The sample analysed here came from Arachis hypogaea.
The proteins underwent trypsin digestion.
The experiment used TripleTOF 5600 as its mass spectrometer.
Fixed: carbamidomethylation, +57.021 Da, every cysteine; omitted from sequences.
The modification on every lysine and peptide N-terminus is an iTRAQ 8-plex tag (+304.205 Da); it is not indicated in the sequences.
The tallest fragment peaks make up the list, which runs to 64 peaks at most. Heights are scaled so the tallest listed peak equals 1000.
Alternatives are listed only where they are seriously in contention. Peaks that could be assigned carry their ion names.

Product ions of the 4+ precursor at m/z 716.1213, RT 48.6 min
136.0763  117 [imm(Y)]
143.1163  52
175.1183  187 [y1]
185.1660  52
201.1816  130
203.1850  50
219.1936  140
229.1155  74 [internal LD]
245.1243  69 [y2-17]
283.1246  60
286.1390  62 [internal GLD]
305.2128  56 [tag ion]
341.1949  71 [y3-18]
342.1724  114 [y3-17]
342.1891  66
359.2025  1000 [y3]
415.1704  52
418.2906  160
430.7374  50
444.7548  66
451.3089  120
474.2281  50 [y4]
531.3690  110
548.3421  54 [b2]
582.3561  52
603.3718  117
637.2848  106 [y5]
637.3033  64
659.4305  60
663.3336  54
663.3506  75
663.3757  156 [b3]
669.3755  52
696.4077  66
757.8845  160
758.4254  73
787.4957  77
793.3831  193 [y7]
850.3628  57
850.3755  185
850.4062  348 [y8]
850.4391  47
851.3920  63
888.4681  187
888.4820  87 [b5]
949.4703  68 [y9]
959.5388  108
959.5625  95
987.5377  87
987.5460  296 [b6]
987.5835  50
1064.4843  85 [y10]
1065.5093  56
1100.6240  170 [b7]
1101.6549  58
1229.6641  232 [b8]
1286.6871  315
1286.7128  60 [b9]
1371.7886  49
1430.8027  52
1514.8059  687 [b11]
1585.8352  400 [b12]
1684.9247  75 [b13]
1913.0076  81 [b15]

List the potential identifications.
SRDPQVLEGLDAVLDVGGVYDPSR
P(correct): 99%

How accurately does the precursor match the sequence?
Calculation gives m/z 716.1291, hence an error of -10.9 ppm.

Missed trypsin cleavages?
Yes: after R2 (1 in all).